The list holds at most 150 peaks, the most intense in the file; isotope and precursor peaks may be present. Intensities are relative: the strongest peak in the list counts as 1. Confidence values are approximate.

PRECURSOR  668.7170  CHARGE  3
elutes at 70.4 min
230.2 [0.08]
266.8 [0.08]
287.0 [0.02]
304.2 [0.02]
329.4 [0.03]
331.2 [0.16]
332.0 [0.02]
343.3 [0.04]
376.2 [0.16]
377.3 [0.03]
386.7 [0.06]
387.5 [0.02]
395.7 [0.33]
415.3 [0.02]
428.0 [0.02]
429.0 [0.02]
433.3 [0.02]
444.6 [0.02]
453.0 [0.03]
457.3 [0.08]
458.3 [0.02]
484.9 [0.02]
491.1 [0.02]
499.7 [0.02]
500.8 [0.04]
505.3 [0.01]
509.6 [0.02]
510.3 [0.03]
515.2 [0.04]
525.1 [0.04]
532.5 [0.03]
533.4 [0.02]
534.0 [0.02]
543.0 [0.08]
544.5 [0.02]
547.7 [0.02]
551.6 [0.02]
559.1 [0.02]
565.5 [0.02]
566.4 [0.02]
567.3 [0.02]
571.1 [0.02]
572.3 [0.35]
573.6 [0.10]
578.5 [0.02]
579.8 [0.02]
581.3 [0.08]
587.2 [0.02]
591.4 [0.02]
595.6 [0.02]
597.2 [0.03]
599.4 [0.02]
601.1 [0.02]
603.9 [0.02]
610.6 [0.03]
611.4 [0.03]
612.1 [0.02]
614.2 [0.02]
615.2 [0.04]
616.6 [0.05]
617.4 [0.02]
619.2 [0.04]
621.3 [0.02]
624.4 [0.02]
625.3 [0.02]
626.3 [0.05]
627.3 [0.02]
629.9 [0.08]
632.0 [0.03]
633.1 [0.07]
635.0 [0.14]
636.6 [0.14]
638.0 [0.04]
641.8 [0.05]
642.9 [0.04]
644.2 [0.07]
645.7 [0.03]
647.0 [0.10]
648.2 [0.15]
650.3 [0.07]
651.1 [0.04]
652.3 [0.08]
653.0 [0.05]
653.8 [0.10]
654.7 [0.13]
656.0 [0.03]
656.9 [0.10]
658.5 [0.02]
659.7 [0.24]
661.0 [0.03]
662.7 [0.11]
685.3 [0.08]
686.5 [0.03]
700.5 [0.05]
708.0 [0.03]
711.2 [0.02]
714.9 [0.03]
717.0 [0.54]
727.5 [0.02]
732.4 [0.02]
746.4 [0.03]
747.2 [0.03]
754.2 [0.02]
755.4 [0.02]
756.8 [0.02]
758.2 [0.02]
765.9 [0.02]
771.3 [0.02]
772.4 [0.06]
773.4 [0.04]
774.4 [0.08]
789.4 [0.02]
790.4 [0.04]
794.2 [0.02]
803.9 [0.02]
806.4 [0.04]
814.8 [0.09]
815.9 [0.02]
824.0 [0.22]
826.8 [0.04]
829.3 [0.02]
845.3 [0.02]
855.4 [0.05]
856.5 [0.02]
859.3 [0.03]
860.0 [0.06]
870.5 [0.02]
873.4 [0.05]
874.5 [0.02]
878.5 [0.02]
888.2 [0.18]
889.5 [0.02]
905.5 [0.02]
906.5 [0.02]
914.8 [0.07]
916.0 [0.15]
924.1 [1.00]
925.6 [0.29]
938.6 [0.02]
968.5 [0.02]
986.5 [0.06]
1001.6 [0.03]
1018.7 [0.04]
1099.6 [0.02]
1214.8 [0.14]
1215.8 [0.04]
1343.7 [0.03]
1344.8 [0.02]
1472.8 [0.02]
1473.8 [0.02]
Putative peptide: (+229.16)-GK(+42.01)DISTILDEERK(+229.16) [99%]
Modifications: a TMT 6/10/11-plex tag on the N-terminus, acetylation on K2 and a TMT 6/10/11-plex tag on K13 | Formula: C81[13C]8H152N20[15N]2O29 | Intensity explained: 30% | Protein match: Remodeling and spacing factor 1 (RSF1, Q96T23) | Residues: 1060-1072 | Neutral mass: 2003.129 Da | Residues the ladder does not order: S5-T6
Annotation: 266.8 [y2²⁺] | 331.2 [y3²⁺] | 376.2 [y1] | 377.3 [y1 iso1] | 395.7 [y4²⁺] | 457.3 [b2] | 458.3 [b2 iso1] | 532.5 [y2] | 572.3 [b3] | 573.6 [y12³⁺] | 662.7 [prec-H2O³⁺] | 685.3 [b4] | 686.5 [b4 iso1] | 717.0 [y10²⁺] | 774.4 [y11²⁺] | 790.4 [y4] | 814.8 [b12²⁺] | 873.4 [b6] | 874.5 [b6 iso1] | 905.5 [y5] | 986.5 [b7] | 1099.6 [b8] | 1214.8 [b9] | 1215.8 [b9 iso1] | 1343.7 [b10] | 1344.8 [b10 iso1] | 1472.8 [b11] | 1473.8 [b11 iso1]

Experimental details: Species of origin: Homo sapiens. Conditions of this sample: material: cells; health: high grade serous ovarian cancer; extract: acetyl-lysine peptide enrichment (acetylome); multiplexed conditions: cell line pairs (platinum-sensitive and resistant), carboplatin 8 h, 24 h or vehicle, plus bridge channel. Cleavage enzyme: trypsin. Setup: Orbitrap Fusion, CID. MS2 resolution: low (0.5 m/z tolerance).